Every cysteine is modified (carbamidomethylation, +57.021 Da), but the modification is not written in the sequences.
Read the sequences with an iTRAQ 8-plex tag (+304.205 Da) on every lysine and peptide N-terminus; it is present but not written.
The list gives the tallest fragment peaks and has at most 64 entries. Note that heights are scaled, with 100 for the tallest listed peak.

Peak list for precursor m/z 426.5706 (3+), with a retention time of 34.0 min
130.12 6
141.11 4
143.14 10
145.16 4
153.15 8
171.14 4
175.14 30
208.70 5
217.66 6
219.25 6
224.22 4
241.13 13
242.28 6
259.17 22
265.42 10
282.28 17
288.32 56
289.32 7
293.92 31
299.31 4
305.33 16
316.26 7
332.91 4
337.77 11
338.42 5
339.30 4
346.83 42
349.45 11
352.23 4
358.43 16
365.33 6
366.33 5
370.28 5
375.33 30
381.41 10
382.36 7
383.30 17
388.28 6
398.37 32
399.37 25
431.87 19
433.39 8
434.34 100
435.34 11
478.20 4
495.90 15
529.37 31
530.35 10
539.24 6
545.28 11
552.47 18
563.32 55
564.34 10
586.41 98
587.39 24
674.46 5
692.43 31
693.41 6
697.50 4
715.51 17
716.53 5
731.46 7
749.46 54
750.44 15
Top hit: EEEGIQLR
Estimated confidence: medium
Lower-ranked matches: EEEGLQLR - very low
The I/L forms fit the peaks equally well.
Precursor neutral mass: 1276.690 Da
Fragment matches for the leading candidate: 175.14 y1, 208.70 y3++, 265.42 y4++, 288.32 y2, 293.92 y5++, 346.83 b3++, 349.45 y6-H2O++, 358.43 y6++, 375.33 b4++, 398.37 y3-H2O, 431.87 b5++, 434.34 b1, 435.34 b1 13C, 495.90 b6++, 529.37 y4, 530.35 y4 13C, 545.28 b2-H2O, 552.47 b7++, 563.32 b2, 564.34 b2 13C, 586.41 y5, 587.39 y5 13C, 674.46 b3-H2O, 692.43 b3, 693.41 b3 13C, 697.50 y6-H2O, 715.51 y6, 716.53 y6 13C, 731.46 b4-H2O, 749.46 b4, 750.44 b4 13C

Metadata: Organism: Rattus rattus. Sample conditions: material: INS-1E insulinoma cells; strain: INS-1E. Digestion was done with trypsin. Acquisition: CID on LTQ Orbitrap Velos. Fragment tolerance: 0.5 m/z.